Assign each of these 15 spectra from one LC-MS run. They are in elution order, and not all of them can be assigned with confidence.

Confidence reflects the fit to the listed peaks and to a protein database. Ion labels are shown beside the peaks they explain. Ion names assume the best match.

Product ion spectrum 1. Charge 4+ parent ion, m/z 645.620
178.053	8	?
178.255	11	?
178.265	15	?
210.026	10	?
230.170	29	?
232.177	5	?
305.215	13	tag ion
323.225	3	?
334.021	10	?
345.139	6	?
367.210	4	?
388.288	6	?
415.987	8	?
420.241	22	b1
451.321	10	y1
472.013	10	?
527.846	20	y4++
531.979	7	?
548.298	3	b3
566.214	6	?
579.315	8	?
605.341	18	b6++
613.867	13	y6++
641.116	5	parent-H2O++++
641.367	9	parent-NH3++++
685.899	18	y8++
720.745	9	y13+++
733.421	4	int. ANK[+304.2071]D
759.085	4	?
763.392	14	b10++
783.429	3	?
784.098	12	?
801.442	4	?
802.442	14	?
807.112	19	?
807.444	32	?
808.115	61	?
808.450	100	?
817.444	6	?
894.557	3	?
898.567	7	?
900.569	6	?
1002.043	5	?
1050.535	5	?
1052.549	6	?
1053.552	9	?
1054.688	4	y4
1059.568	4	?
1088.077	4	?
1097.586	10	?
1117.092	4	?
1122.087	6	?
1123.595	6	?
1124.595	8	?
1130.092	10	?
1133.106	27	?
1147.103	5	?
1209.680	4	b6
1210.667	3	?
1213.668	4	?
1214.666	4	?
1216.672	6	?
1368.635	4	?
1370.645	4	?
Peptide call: [+304.2071]-DGANK[+304.2071]DGSGDGNK[+304.2071]K[+304.2071]
How sure: 90%
Could also be: none found
Backbone bonds with an ion: 6 of 13
Stretches of unproven order: G2-A3, N4-D6, G7-S8, G9-D10, G11-K13

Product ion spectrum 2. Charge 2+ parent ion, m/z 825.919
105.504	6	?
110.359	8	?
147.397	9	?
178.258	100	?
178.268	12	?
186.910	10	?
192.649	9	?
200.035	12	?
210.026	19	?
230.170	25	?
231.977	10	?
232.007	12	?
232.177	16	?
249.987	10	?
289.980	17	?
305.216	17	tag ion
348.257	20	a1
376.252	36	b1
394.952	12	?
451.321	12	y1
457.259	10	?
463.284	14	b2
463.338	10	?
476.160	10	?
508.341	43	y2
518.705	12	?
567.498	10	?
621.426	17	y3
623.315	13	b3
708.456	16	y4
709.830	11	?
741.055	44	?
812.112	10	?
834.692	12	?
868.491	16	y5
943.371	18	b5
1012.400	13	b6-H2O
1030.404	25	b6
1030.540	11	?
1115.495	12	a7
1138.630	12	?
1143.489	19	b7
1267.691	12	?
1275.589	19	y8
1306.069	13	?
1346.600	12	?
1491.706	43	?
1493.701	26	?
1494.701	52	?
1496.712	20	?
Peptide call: [+304.2071]-ASC[+57.0215]C[+57.0215]C[+57.0215]SLGK[+304.2071]
How sure: 99%
Could also be: none found
Backbone bonds with an ion: 8 of 8
Stretches of unproven order: none

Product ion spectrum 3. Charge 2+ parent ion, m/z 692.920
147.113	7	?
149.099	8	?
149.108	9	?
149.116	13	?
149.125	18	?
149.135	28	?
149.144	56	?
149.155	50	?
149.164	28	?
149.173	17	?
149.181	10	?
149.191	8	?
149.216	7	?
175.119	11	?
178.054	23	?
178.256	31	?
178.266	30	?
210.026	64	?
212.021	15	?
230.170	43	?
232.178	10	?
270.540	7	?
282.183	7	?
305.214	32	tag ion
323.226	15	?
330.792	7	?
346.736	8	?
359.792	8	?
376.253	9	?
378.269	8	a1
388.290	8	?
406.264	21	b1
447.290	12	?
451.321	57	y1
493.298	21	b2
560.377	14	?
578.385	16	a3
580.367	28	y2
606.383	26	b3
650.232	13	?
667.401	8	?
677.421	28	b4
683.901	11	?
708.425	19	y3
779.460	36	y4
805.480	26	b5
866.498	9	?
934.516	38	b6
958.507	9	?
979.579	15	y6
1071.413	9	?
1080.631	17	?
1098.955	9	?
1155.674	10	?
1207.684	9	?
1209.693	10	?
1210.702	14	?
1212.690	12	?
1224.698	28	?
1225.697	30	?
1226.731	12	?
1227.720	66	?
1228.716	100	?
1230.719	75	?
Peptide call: [+304.2071]-TSLAQEK[+304.2071]
How sure: 99%
Could also be: none found
Backbone bonds with an ion: 6 of 6
Stretches of unproven order: none

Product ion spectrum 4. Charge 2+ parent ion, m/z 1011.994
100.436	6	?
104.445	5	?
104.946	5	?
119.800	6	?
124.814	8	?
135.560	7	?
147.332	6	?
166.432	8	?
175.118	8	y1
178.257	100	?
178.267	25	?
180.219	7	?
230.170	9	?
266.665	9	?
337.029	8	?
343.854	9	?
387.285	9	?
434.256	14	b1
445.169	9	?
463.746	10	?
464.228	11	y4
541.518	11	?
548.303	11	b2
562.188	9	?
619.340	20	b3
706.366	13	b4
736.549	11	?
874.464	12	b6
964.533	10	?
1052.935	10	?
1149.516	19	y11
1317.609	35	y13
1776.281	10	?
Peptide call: [+304.2071]-ENASPAPGTTAEEAMSR
How sure: 90%
Could also be: none found
Backbone bonds with an ion: 7 of 16
Stretches of unproven order: P5-A6, P7-E13, A14-S16

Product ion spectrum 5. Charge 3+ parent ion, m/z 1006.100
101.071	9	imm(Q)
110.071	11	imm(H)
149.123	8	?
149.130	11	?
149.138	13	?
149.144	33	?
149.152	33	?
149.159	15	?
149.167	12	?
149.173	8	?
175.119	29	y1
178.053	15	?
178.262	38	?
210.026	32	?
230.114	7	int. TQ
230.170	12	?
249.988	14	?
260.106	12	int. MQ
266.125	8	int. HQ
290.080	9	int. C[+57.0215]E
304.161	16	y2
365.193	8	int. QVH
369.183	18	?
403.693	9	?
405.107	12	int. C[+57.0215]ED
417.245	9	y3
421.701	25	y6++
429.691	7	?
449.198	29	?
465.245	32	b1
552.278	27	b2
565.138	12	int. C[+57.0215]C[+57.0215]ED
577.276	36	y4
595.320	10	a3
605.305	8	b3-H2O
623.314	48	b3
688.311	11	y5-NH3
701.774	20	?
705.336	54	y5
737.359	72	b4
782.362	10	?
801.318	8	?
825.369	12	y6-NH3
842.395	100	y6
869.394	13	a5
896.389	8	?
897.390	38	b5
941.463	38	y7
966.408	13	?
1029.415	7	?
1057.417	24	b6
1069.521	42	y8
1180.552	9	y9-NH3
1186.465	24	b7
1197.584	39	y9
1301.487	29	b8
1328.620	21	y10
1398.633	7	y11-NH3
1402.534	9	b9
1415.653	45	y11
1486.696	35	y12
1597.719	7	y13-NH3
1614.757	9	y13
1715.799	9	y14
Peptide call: [+304.2071]-C[+57.0215]SANC[+57.0215]C[+57.0215]EDTQASMQQVHQC[+57.0215]IER
How sure: 99%
Could also be: none found
Backbone bonds with an ion: 21 of 21
Stretches of unproven order: none

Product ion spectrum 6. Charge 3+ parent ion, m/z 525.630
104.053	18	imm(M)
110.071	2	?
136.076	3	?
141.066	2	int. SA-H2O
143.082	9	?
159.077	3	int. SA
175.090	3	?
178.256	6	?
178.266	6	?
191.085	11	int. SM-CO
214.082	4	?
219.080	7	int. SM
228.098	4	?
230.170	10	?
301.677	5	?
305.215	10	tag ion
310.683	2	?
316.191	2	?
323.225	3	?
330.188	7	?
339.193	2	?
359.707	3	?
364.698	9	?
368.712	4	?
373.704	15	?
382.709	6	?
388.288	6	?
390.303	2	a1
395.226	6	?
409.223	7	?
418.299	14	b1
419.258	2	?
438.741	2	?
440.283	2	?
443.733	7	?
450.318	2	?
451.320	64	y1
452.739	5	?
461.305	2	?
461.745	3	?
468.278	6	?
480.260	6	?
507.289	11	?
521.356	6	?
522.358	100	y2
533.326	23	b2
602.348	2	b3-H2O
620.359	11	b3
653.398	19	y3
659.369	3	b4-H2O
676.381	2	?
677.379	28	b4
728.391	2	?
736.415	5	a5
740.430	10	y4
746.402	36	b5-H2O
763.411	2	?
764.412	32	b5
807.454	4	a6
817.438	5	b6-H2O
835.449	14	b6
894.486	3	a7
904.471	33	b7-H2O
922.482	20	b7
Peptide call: [+304.2071]-LDSGSASMAK[+304.2071]
How sure: 99%
Could also be: none found
Backbone bonds with an ion: 9 of 9
Stretches of unproven order: none

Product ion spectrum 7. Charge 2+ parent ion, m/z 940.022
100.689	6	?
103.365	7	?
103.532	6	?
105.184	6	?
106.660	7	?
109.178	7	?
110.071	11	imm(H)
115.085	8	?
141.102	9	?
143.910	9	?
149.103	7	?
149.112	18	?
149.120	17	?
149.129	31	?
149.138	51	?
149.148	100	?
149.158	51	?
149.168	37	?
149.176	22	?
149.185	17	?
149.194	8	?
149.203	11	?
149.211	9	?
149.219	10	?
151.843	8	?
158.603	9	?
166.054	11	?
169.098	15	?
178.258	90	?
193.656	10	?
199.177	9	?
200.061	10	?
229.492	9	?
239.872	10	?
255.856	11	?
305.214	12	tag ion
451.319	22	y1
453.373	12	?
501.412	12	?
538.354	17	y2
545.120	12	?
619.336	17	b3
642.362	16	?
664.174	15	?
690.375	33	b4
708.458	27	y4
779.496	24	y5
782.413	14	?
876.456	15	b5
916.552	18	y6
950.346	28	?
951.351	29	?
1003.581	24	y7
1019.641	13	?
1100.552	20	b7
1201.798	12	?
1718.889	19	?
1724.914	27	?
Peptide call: [+304.2071]-GEQAWSHAGISK[+304.2071]
How sure: 99%
Could also be: none found
Backbone bonds with an ion: 8 of 11
Stretches of unproven order: G1-Q3, G9-I10

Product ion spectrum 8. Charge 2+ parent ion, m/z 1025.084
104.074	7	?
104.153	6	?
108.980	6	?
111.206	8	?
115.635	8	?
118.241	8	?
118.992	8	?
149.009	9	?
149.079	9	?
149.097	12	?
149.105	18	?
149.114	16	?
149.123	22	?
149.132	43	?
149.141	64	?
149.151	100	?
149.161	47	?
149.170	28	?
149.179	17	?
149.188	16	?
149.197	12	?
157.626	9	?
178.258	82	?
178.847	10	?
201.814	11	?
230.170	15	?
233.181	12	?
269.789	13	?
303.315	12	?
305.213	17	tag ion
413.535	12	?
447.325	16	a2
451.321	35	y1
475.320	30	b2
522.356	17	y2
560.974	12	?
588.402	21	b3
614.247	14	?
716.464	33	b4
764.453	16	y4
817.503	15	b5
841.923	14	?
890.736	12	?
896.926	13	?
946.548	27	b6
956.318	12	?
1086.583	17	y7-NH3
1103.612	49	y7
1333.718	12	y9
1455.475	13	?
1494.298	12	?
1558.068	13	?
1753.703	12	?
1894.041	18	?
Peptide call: [+304.2071]-GLLQTEPQNNQAK[+304.2071]
How sure: 99%
Could also be: none found
Backbone bonds with an ion: 8 of 12
Stretches of unproven order: G1-L2, P7-N9, N10-Q11

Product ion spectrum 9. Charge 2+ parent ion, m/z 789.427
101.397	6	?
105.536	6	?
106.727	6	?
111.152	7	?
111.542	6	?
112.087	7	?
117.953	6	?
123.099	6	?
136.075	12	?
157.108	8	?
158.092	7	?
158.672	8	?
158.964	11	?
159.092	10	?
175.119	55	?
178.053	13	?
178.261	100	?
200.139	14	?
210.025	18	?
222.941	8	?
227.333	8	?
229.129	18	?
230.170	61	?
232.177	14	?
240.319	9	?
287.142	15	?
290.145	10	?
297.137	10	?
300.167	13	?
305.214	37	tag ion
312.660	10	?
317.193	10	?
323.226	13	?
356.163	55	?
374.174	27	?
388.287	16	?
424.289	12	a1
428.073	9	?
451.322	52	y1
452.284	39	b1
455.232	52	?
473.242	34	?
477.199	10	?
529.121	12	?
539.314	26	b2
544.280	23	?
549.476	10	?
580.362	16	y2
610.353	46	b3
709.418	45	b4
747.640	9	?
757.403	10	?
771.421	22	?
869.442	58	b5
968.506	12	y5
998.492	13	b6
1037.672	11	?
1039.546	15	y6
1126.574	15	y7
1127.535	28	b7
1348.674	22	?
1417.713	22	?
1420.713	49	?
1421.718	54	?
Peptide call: [+304.2071]-FSAVC[+57.0215]EEK[+304.2071]
How sure: 99%
Could also be: none found
Backbone bonds with an ion: 7 of 7
Stretches of unproven order: none

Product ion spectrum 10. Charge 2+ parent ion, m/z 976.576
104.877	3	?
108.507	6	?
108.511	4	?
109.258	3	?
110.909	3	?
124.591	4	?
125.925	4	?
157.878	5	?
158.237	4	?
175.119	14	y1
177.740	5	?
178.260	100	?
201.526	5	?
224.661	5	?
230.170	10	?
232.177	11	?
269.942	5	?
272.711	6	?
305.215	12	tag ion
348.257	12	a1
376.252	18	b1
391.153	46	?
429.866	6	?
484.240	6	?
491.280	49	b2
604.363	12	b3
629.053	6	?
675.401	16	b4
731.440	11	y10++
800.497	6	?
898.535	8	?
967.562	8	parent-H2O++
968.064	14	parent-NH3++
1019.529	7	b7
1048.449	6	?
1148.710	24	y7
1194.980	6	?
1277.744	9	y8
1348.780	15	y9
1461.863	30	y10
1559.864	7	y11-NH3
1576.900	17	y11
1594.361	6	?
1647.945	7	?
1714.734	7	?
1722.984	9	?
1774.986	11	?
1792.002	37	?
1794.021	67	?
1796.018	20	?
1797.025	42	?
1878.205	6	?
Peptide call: [+304.2071]-ADIAESQVNK[+304.2071]LR
How sure: 99%
Could also be: none found
Backbone bonds with an ion: 7 of 11
Stretches of unproven order: S6-Q7, V8-L11

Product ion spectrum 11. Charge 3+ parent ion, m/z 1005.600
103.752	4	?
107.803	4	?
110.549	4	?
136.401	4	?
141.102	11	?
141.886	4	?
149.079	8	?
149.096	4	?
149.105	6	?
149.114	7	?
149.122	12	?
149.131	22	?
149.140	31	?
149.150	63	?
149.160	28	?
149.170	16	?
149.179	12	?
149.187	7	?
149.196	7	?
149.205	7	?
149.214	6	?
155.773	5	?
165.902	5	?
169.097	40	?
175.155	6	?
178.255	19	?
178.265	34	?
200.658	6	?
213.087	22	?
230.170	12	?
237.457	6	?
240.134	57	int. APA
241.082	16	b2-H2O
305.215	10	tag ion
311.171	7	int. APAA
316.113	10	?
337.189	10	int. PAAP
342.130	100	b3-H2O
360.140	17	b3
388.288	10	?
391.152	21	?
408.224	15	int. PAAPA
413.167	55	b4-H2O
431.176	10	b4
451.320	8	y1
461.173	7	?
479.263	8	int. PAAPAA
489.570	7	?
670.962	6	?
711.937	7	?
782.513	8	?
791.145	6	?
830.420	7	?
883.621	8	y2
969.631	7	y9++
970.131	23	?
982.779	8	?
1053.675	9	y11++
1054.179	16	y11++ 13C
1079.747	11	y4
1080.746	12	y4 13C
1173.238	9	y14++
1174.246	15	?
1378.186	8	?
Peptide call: [+42.0106]-SETAPAAPAAPAPVEK[+304.2071]TPVK[+304.2071]K[+304.2071]
How sure: 90%
Could also be: none found
Backbone bonds with an ion: 8 of 20
Stretches of unproven order: S1-T3, P5-A7, P8-A10, P11-A12, P13-T17, P18-V19

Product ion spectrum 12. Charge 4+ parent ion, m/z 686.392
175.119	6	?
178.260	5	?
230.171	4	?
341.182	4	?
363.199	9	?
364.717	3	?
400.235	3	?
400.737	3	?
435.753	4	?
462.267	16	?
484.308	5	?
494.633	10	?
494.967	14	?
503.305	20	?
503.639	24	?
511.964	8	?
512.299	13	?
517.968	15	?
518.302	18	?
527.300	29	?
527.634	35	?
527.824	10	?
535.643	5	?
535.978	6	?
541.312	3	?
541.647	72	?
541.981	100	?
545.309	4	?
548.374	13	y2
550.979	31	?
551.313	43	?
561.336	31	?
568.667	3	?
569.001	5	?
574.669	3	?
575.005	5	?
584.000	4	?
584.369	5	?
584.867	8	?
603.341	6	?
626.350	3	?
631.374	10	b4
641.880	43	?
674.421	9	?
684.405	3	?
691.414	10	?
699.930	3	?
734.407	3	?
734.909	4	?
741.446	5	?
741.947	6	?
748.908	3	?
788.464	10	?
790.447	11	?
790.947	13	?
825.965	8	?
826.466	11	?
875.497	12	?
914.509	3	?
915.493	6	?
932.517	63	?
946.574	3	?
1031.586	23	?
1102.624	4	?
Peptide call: [+304.2071]-SPAAPAAASASLSPATAAPQTAPK[+304.2071]
How sure: 60%
Could also be: something else, 40%
Probable second peptide in the scan: [+304.2071]-K[+304.2071]TESIDVM[+15.9949]DAVGSNIVVSTR (4+, m/z 687.14): y1 175.119, y3 363.199, y4 462.267, y5 561.336, y6 674.421, y7 788.464, y8 875.497, y9 932.517, y10 1031.586, y11 1102.624

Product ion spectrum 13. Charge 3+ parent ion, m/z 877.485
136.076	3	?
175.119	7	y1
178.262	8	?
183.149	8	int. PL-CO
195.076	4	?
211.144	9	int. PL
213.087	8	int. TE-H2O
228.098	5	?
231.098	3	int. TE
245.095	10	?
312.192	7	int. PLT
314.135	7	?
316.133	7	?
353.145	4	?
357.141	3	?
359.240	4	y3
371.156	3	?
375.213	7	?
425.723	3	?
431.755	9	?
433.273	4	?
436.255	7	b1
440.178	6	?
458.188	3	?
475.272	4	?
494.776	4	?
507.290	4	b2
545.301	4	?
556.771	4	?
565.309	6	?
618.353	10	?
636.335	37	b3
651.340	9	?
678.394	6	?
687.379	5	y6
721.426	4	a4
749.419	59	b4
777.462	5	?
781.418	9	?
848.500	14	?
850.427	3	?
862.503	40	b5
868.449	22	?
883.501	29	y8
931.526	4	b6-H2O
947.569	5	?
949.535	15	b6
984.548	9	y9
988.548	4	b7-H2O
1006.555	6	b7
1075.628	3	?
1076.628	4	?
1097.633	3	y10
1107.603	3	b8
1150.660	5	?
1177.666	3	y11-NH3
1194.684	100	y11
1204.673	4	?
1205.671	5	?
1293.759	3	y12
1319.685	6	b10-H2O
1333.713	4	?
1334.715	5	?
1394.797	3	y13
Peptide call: [+304.2071]-MAEILSGTETVPLTPVAQEALR
How sure: 99%
Could also be: none found
Backbone bonds with an ion: 17 of 21
Stretches of unproven order: P15-V16, A17-E19, A20-L21
Probable second peptide in the scan: [+304.2071]-QGQYSPM[+15.9949]AIEEQVAVIYAGVR (3+, m/z 877.12): y5 565.309, b3 618.353, y6 678.394, y7 777.462, b4 781.418, y8 848.500, b5 868.449, y9 947.569, y10 1075.628, y11 1204.673, y12 1333.713

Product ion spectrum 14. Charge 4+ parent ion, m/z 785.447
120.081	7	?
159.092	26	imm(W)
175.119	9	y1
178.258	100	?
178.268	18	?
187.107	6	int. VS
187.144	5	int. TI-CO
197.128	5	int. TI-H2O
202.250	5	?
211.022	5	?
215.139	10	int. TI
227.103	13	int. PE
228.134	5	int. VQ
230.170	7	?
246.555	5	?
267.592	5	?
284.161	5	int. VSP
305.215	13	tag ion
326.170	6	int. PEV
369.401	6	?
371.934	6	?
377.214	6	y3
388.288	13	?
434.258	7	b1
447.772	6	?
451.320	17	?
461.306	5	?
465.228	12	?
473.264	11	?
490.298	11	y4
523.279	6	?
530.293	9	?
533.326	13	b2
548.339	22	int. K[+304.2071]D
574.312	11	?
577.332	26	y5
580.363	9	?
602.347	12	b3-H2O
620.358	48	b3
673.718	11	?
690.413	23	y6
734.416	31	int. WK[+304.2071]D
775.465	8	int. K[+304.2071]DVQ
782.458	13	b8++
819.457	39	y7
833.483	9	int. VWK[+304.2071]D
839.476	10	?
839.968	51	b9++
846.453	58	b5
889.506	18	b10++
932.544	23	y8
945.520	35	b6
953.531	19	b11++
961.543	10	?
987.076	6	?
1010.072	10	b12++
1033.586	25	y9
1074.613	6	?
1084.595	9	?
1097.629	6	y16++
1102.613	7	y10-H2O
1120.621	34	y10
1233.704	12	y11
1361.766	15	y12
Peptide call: [+304.2071]-EVSPEVWK[+304.2071]DVQLSTIELSITTR
How sure: 99%
Could also be: none found
Backbone bonds with an ion: 18 of 21
Stretches of unproven order: P4-E5, W7-K8

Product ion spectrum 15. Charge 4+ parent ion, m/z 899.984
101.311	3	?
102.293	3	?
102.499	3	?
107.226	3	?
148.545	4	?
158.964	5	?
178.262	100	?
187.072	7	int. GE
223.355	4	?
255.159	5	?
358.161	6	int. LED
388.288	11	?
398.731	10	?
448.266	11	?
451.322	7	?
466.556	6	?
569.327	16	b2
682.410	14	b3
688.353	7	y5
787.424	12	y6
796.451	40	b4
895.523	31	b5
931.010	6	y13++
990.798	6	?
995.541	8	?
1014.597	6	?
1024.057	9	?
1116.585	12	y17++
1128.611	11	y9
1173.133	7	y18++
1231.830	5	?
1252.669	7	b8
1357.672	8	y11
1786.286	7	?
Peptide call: [+304.2071]-YTLNVLEDLGEGQK[+304.2071]ANDDIIVNWVNR
How sure: 90%
Could also be: none found
Backbone bonds with an ion: 11 of 25
Stretches of unproven order: Y1-T2, L6-D8, G10-Q13, K14-A15, N16-D17, D18-I20, N22-R26

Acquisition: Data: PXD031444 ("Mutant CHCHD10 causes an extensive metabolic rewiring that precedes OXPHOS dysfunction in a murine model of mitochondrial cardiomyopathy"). Sample origin: Mus musculus. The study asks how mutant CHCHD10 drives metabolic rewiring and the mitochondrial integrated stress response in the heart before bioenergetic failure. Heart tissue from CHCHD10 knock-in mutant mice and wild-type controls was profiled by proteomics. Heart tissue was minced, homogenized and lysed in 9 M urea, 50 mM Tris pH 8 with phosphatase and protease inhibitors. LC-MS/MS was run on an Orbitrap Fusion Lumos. Sample details: material: heart. The protease used was trypsin. Fragmentation was carried out by HCD, with Orbitrap Fusion Lumos as the instrument.